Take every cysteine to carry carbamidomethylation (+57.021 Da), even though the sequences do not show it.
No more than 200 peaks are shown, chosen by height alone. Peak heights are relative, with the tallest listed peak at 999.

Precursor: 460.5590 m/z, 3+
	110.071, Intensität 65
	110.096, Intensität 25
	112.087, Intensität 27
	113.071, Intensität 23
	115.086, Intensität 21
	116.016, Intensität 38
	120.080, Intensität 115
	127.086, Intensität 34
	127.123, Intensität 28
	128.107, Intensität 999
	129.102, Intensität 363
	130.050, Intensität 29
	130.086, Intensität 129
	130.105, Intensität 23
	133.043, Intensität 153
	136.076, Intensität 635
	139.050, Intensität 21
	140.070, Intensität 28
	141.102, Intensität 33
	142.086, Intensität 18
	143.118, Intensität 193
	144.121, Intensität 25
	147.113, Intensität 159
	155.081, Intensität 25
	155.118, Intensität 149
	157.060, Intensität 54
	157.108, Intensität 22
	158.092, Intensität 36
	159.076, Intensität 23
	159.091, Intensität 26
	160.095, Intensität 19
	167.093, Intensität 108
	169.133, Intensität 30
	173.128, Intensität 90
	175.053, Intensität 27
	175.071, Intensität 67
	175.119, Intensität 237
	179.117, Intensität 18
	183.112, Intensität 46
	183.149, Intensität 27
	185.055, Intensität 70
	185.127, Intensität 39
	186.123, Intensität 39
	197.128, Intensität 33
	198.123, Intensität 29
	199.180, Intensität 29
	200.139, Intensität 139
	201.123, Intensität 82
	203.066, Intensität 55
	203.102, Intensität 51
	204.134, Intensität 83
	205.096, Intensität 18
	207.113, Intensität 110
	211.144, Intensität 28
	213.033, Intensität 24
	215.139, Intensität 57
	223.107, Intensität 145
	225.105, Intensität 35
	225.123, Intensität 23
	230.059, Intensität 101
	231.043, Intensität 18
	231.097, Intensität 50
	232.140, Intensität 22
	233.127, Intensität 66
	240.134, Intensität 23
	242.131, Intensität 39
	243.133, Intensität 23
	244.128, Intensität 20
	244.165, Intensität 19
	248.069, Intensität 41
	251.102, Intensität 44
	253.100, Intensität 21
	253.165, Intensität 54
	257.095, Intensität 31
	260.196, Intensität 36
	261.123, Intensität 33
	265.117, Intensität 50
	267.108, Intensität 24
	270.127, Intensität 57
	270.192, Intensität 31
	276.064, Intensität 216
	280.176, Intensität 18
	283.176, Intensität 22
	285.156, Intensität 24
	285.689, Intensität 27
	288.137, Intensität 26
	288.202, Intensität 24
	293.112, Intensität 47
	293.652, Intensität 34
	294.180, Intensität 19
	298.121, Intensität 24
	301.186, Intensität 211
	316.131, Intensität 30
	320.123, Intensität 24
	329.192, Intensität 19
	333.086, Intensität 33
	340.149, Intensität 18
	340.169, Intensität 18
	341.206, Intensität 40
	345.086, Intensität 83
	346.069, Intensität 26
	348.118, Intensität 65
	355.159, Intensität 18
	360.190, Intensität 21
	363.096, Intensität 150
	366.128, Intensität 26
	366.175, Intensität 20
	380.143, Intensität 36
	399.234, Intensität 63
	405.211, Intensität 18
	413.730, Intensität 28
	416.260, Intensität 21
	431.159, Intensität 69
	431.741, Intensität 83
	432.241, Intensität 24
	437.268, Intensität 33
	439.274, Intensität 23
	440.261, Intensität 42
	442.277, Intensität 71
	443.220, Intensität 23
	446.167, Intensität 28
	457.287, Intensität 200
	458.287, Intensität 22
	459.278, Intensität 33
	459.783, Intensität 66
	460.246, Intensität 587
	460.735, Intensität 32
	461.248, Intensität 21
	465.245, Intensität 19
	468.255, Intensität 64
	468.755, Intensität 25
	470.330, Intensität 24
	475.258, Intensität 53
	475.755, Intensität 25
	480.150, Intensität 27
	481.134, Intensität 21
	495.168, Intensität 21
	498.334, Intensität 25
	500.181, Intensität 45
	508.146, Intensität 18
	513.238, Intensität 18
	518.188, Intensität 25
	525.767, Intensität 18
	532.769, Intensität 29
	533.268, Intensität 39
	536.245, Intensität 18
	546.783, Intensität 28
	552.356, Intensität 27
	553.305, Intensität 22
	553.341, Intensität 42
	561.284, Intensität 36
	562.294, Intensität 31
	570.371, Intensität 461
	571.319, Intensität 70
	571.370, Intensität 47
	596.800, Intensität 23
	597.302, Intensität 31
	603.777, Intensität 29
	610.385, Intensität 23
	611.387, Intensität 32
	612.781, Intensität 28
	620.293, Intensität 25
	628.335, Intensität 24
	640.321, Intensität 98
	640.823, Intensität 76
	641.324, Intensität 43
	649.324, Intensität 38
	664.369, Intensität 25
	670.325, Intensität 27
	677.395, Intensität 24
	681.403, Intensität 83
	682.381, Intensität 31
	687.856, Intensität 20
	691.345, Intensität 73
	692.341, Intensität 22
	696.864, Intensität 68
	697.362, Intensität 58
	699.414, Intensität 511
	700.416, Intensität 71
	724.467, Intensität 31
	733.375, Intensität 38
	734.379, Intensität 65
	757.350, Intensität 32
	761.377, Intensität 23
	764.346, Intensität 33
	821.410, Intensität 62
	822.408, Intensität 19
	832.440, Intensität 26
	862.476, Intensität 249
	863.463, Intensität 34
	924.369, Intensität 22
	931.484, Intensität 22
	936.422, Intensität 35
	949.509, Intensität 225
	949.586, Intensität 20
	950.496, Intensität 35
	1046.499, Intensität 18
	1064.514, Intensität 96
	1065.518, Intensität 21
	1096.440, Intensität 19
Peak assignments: y(1) at 147.113 | y(2) at 204.134 | y(3) at 301.186 | y(4) at 457.287 | y(5) at 570.371 | y(5)^2 at 285.689 | y(6) at 699.414 | y(7) at 862.476 | y(7)^2 at 431.741 | y(8) at 949.509 | y(8)^2 at 475.258 | y(9)^2 at 532.769 | y(10)^2 at 612.781 | b(2) at 316.131 | b(3) at 431.159 | b(4) at 518.188 | y(1)-18 at 129.102 | y(1)-17 at 130.086 | y(2)-18 at 186.123 | y(3)-18 at 283.176 | y(4)-18 at 439.274 | y(4)-17 at 440.261 | y(5)-17 at 553.341 | y(6)-18 at 681.403 | y(6)-17 at 682.381 | y(6)-18^2 at 341.206 | y(10)-18^2 at 603.777 | b(2)-18 at 298.121 | b(4)-18 at 500.181 | a(1) at 128.107 | a(2) at 288.137 | PG-28 internal at 127.086 | PG internal at 155.081 | DS-28 internal at 175.071 | DS-18 internal at 185.055 | DS internal at 203.066 | EI-28 internal at 215.139 | SY-28 internal at 223.107 | EI-18 internal at 225.123 | EI internal at 243.133 | CD-28 internal at 248.069 | SY internal at 251.102 | YE-28 internal at 265.117 | IR internal at 270.192 | CD internal at 276.064 | YE internal at 293.112 | CDS-18 internal at 345.086 | DSY-18 internal at 348.118 | CDS internal at 363.096 | DSY internal at 366.128 | SYE internal at 380.143 | EIR internal at 399.234 | DSYE internal at 495.168 | YEIR internal at 562.294 | Imm-R-17 at 112.087 | Imm-C(cam) at 133.043 | Imm-Y at 136.076 | y(1)-18 iso1 at 130.105 | y(7)^2 iso1 at 432.241 | y(4) iso1 at 458.287 | y(8)^2 iso1 at 475.755 | y(9)^2 iso1 at 533.268 | y(5) iso1 at 571.370 | y(6) iso1 at 700.416
Best hit: [Acetyl]-LCDSYEIRPGK
Est. probability: 0.99
Modifications: acetylation on the N-terminus
Formula: C59H94N16O20S
Calculated monoisotopic mass: 1378.6551 Da
Precursor error: +0.1 ppm
Matched intensity: 54%
Backbone bonds with an ion: 10 of 10
From protein: Heterogeneous nuclear ribonucleoprotein R (HNRNPR, O43390)
Taxon: Homo sapiens
Observed mass: 1378.655 Da
Order not shown by the fragments: none

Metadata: This one is from Homo sapiens. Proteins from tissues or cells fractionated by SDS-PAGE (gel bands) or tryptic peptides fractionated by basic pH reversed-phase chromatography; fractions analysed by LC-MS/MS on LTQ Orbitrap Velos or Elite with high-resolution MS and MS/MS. Experimental condition: clinical group: histologically normal; time: adult; material: B cells; extract: SDS-PAGE gel protein fractionation; method: gel fractionation, LTQ Orbitrap Elite; fraction: 14. The digest was prepared with trypsin. MS2 fragmentation method: HCD.